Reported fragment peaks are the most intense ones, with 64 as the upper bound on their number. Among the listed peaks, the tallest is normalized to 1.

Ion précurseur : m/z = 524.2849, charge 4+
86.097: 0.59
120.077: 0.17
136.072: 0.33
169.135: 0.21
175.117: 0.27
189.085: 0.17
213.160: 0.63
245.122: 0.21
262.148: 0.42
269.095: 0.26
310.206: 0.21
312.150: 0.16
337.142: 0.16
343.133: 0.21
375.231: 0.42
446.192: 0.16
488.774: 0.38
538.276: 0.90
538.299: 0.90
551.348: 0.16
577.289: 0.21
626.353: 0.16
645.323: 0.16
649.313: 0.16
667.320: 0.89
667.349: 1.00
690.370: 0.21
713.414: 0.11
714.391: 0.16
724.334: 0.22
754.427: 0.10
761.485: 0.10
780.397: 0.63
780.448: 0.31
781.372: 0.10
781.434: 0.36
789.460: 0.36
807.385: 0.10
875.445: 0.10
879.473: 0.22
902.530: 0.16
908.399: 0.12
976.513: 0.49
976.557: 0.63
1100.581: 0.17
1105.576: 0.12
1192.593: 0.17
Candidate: VLVLGSGYISEPVLEYLSR
P(correct): 0.99
Modified residues: none; Chemical formula: C97H156N22O29; Mass error: -14.5 ppm; Bonds covered: 11 of 18; Taxon: Homo sapiens
What each peak is:
86.10: L/I immonium
175.12: y1
213.16: b2
245.12: y2-NH3
262.15: y2
375.23: y3
488.77: y8²⁺
538.30: y4
551.35: b6-H2O
667.35: y5
789.46: b8
879.47: y7
902.53: b9
976.56: y8
1100.58: b11-H2O
1105.58: y9
1192.59: y10

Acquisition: The sample was taken from Homo sapiens. Recorded for this sample: strain: 201B7 induced pluripotent stem cell line (passage 32); material: cell lysate tryptic digest. For digestion, trypsin was used. These spectra were measured on TripleTOF 5600.